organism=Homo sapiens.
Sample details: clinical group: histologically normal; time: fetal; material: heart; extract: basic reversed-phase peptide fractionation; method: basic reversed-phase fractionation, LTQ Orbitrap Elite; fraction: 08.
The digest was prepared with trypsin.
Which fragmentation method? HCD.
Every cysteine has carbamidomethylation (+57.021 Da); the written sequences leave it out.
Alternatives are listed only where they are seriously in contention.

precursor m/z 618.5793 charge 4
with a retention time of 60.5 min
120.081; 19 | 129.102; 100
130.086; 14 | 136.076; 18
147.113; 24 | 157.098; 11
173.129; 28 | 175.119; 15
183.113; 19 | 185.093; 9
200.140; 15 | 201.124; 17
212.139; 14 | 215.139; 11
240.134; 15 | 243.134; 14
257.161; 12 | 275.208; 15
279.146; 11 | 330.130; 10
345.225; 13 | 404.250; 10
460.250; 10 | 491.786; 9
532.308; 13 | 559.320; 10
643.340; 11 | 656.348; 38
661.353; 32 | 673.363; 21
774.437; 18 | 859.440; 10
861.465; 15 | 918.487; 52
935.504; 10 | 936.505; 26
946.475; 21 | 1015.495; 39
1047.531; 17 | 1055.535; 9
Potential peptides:
1) [Carbamyl]-AKIKLEQQVDDLEGSLEQEKK 0.98
PTMs: carbamylation on the N-terminus; Elemental formula: C105H179N29O39; Precursor mass error: -1.4 ppm; Stretches of unproven order: A1-Q8, V9-D11
Peak annotations:
- y1-H2O, 129.102
- y8, 918.487
- b11++, 656.348
- y5, 661.353
- y1, 147.113
- y6, 774.437
- y9, 1047.531
- y2, 275.208
- y7, 861.465
- y1-NH3, 130.086
- y4, 532.308
- y5-H2O, 643.340
- internal-VDD, 330.130
- y3, 404.250
- b8++, 491.786